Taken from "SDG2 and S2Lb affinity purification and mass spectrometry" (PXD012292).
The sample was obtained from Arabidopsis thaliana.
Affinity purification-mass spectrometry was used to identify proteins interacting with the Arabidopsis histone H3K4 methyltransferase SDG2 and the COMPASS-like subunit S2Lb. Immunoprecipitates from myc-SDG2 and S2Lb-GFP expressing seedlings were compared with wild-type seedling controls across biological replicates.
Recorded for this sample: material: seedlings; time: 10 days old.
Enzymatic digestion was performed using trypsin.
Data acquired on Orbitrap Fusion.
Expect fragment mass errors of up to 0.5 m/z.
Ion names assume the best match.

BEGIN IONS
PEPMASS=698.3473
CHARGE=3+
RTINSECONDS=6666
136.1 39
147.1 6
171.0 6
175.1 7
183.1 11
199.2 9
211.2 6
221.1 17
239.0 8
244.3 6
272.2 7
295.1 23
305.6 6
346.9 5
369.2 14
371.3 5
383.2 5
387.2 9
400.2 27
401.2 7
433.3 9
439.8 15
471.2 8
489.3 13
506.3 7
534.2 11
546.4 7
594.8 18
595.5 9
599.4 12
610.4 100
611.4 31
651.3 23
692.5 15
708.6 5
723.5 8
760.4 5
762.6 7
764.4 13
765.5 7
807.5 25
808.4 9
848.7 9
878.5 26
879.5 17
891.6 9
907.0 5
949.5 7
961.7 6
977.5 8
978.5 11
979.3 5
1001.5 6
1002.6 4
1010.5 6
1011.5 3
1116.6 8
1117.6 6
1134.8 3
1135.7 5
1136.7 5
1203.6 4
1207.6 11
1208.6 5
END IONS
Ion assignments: y1 +R 175.1, y3 +PQ 400.2, y5 +PI 610.4, y6 +I 723.5, y8 +DY 1001.5, y9 +D 1116.6, b6 807.5, b7 +A 878.5, b7++ 439.8, b8++ +V 489.3, b10 +DD 1207.6, y3-NH3 383.2, y10-H2O++ 599.4, b10-H2O++ 595.5, Imm-Y 136.1, y3 isotope 401.2, y5 isotope 611.4, b6 isotope 808.4, b7 isotope 879.5, y8 isotope 1002.6, y9 isotope 1117.6, b10 isotope 1208.6
First choice: (+26.02)-IYELM(+15.99)DAVDDYIPIPQR
Confidence: 75%
Measured neutral mass: 2092.020 Da